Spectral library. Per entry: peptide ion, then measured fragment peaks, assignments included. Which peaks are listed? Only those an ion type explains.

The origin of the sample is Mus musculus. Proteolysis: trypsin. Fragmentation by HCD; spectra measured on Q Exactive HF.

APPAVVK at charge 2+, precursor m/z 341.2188
129.102  465 (y1-18)
130.086  304 (y1-17)
141.102  999 (a2)
147.113  395 (y1)
169.097  812 (b2)
246.182  227 (y2)
257.173  331 (y5^2)
268.165  552 (internal PAV)
337.188  111 (b4)
345.248  114 (y3)
367.235  189 (internal PAVV)
416.286  141 (y4)
436.255  127 (b5)
513.340  830 (y5)
ID confidence: good, 90%
Could also be: PAPAVVK, speculative, 5%